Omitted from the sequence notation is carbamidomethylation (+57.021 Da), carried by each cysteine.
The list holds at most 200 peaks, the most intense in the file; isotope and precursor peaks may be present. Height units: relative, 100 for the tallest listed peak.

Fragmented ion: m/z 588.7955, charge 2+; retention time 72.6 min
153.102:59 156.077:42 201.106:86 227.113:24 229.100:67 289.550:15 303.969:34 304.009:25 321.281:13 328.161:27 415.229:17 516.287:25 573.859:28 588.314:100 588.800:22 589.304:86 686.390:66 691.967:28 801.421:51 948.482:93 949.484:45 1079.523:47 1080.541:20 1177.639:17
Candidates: {"PMFDGILNNR": 0.99}
Modifications: none
Chemical formula: C51H81N15O15S
Calculated monoisotopic mass: 1175.5757 Da
Precursor mass error: +0.6 ppm
Share of listed intensity explained: 46%
Backbone bonds with an ion: 5 of 9
Protein match: Rod cGMP-specific 3',5'-cyclic phosphodiesterase subunit beta isoform X1 (pde6b, A0AC58IAR7)
Organism: Danio rerio
Stretches of unproven order: G5-I6, L7-R10
Fragment ions:
948.482: y(8)+
201.106: a(2)+
229.100: b(2)+
686.390: y(6)+
801.421: y(7)+
1079.523: y(9)+
949.484: y(8)+ isotope
516.287: y(4)+

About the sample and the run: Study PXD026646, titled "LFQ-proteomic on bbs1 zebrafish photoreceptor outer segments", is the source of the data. Sample species: Danio rerio. Outer segments isolated from dissected retinae, sucrose gradient enrichment, iST kit digestion (trypsin), iRT spike-in; nanoLC C18 (M-Class) on Q Exactive HF-X, DDA top20 HCD, label-free quantification. Digestion of the proteins employed trypsin. Frag. method: HCD.